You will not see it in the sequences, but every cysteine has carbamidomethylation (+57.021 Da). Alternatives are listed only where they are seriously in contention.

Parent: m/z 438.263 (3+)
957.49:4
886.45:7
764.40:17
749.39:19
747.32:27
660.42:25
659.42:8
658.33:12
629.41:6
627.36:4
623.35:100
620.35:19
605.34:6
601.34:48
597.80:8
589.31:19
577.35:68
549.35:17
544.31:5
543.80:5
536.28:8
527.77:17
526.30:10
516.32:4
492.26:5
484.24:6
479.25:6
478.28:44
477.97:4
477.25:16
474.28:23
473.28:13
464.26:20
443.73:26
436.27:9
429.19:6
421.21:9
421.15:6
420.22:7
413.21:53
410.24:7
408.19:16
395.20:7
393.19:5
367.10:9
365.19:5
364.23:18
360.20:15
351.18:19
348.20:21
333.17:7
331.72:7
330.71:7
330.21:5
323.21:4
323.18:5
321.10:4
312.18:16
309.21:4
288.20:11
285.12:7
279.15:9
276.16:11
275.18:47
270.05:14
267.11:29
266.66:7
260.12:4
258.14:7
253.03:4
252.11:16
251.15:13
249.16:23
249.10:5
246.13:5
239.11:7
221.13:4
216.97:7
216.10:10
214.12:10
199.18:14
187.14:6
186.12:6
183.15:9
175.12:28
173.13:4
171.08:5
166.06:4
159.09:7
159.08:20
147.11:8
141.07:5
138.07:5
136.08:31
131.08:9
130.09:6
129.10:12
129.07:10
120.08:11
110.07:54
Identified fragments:
147.11  y1
276.16  y2
413.21  y3
526.30  y4
623.35  y5
312.18  y5^2
543.80  y9^2
364.23  b3
478.28  b4
577.35  b5
129.10  y1-H2O
130.09  y1-NH3
258.14  y2-H2O
395.20  y3-H2O
605.34  y5-H2O
199.18  a2
549.35  a5
348.20  int PIH
351.18  int HNV
365.19  int IHN
464.26  int IHNV
477.25  int PIHE
110.07  imm H
544.31  y9^2 M+1
Potential peptides:
- IIHNVIPIHEK	99%
Matched intensity: 39%
Cleavages seen: 9 of 10
Species: Phaffia rhodozyma
Residues whose order the peaks leave open: none
Probable second peptide in the scan: TGTPAHEFLANR, 3+, precursor 438.56. Ions: b2 159.08, y1 175.12, b3 260.12, y3 360.20, y4 473.28, y5 620.35, y6 749.39, y7 886.45, y8 957.49

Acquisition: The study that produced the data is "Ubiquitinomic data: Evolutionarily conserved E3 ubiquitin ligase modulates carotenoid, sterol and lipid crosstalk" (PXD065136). The sample derives from Phaffia rhodozyma. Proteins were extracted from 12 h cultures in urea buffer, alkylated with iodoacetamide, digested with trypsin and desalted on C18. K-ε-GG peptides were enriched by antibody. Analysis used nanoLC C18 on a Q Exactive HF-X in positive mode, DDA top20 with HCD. Recorded for this sample: strain: CBS 6938; material: cells; time: 12 h culture; extract: K-ε-GG ubiquitin remnant peptide enrichment. Digestion was done with trypsin. Run on Q Exactive HF-X, fragmented with HCD.